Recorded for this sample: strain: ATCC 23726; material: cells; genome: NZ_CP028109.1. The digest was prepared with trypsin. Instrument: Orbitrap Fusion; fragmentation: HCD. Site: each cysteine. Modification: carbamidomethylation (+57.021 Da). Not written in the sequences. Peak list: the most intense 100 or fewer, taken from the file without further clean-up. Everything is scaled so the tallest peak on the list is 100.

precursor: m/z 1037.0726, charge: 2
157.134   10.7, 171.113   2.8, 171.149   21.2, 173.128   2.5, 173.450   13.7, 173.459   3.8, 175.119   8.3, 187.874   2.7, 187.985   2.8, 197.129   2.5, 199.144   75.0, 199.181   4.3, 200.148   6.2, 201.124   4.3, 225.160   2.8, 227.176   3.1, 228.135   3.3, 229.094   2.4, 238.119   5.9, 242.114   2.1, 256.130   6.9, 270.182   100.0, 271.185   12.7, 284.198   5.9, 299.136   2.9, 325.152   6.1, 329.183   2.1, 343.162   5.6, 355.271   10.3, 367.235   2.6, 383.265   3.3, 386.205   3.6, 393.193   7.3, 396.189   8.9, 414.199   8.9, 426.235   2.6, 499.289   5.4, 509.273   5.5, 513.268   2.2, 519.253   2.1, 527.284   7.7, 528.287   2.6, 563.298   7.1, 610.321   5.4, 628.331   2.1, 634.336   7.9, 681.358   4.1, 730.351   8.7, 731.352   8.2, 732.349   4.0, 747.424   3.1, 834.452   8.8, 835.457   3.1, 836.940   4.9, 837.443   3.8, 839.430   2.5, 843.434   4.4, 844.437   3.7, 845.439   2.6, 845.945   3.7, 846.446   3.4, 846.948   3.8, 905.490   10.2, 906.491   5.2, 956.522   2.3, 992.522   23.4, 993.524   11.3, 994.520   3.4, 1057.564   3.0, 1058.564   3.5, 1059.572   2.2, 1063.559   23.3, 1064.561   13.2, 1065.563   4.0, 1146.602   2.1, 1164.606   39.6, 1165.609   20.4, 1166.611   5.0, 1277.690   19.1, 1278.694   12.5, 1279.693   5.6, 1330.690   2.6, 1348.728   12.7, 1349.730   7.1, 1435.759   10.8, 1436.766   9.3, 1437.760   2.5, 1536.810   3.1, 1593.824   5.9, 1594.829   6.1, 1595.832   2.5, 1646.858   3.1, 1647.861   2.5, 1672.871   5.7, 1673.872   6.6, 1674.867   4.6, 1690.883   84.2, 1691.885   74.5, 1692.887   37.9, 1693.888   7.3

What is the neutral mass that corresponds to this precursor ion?
Subtract 1.00728 from the m/z and multiply the result by 2: 2072.131 Da.

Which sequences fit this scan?
VVAIPGTSALTASASIAGISMR
Est. probability: 99%
Other possibilities: none

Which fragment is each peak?
175.119 = y1 +R | 393.193 = y3 +SM | 563.298 = y5 +GI | 634.336 = y6 +A | 747.424 = y7 +I | 834.452 = y8 +S | 905.490 = y9 +A | 992.522 = y10 +S | 1063.559 = y11 +A | 1164.606 = y12 +T | 1277.690 = y13 +L | 1348.728 = y14 +A | 1435.759 = y15 +S | 1536.810 = y16 +T | 1593.824 = y17 +G | 1690.883 = y18 +P | 845.945 = y18++ | 199.144 = b2 +VV | 270.182 = b3 +A | 383.265 = b4 +I | 1146.602 = y12-H2O | 1672.871 = y18-H2O | 836.940 = y18-H2O++ | 171.149 = a2 | 355.271 = a4 | 171.113 = internal VA | 173.128 = internal SI-CO | 201.124 = internal SI | 238.119 = internal PGT-H2O | 256.130 = internal PGT | 284.198 = internal VAI | 329.183 = internal SIAG | 343.162 = internal PGTS | 414.199 = internal PGTSA | 527.284 = internal PGTSAL | 200.148 = b2 iso1 | 271.185 = b3 iso1 | 528.287 = internal PGTSAL iso1 | 835.457 = y8 iso1 | 837.443 = y18-H2O++ iso1 | 846.446 = y18++ iso1 | 846.948 = y18++ iso2 | 906.491 = y9 iso1 | 993.524 = y10 iso1 | 994.520 = y10 iso2 | 1064.561 = y11 iso1 | 1065.563 = y11 iso2 | 1165.609 = y12 iso1 | 1166.611 = y12 iso2 | 1278.694 = y13 iso1 | 1279.693 = y13 iso2 | 1349.730 = y14 iso1 | 1436.766 = y15 iso1 | 1437.760 = y15 iso2 | 1594.829 = y17 iso1 | 1595.832 = y17 iso2 | 1673.872 = y18-H2O iso1 | 1674.867 = y18-H2O iso2 | 1691.885 = y18 iso1 | 1692.887 = y18 iso2 | 1693.888 = y18 iso3

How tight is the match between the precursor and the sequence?
By calculation the m/z is 1037.0723, which means an error of +0.3 ppm.

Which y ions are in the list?
y1, y3, y5, y6, y7, y8, y9, y10, y11, y12, y13, y14, y15, y16, y17 and y18.

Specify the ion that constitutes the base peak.
Peak at m/z 270.182, assigned b3: the first 3 residues (VVA), charge 1+.

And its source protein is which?
Ribosomal RNA small subunit methyltransferase I (rsmI, D5RD52), residues 104 to 125.